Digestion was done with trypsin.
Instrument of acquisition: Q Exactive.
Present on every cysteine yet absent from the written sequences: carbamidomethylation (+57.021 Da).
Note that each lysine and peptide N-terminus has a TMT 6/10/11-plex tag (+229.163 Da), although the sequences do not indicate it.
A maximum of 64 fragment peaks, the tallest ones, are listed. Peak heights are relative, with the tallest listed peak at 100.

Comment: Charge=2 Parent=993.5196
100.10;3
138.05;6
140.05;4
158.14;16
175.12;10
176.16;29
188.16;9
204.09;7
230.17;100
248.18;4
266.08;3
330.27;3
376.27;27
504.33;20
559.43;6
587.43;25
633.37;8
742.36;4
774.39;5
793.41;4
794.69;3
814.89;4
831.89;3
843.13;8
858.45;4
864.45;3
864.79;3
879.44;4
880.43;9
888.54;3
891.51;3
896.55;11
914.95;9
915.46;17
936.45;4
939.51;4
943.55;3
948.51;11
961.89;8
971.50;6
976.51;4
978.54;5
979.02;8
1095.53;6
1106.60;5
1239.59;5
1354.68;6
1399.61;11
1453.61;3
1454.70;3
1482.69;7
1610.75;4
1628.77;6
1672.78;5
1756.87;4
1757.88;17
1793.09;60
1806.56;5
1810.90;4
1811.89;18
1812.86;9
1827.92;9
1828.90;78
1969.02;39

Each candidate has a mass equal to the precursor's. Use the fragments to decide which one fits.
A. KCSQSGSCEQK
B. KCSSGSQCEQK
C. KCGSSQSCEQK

Selected: C, KCGSSQSCEQK.

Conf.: 0.99
Explained peaks: 230.17 cleaved tag | 376.27 y1 | 587.43 b1 | 504.33 y2 | 1399.61 y10 | 880.43 y5 | 633.37 y3 | 1482.69 b9 | 559.43 a1 | 1095.53 y7 | 1106.60 b6 | 978.54 b5 | 1239.59 y9 | 1610.75 b10 | 793.41 y4 | 1454.70 a9 | 891.51 b4